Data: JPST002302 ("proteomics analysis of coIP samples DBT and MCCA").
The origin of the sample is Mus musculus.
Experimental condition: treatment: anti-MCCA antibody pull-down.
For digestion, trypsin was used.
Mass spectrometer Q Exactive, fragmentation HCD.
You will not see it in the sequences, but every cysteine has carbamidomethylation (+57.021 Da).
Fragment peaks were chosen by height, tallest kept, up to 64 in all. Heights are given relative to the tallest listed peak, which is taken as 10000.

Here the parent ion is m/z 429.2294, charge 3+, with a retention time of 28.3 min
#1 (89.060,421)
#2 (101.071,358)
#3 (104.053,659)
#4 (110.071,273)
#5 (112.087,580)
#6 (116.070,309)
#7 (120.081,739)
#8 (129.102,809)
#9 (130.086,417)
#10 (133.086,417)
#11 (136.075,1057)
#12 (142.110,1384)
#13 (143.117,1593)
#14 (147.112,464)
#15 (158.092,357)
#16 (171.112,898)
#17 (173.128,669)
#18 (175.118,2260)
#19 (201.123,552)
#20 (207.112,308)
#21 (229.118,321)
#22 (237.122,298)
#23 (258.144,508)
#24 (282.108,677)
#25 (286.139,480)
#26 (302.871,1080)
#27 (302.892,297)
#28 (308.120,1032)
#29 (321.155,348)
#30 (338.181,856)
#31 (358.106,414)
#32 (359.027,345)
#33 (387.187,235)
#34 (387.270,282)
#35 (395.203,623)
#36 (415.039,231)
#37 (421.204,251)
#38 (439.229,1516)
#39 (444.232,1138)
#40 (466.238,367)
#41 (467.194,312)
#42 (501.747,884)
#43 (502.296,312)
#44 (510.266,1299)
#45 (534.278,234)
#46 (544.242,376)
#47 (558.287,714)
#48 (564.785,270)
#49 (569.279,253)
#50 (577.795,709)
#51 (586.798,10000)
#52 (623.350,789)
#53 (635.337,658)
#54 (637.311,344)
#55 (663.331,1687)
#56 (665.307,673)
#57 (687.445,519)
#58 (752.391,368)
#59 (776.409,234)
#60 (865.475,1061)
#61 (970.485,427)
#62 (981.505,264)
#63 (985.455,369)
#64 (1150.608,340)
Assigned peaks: 175.118 y1, 338.181 y2, 439.229 y3, 510.266 y4, 623.350 y5, 752.391 y6, 865.475 y7, 501.747 y8 2+, 558.287 y9 2+, 586.798 y10 2+, 171.112 b2, 421.204 b4, 663.331 b6, 776.409 b7, 158.092 y1-NH3, 321.155 y2-NH3, 985.455 y8-NH3, 577.795 y10-H2O 2+, 143.117 a2, 635.337 a6, 308.120 internal-GLD(+21.98), 112.087 imm. R-NH3, 136.075 imm. Y
Putative peptide: LGLDIEIATYR and a sodium ion in place of a proton (+21.982 Da), position not fixed by the fragments, good, 90%
Protein match: Keratin, type II cuticular Hb2 (Krt82, Q99M74)
Species: Mus musculus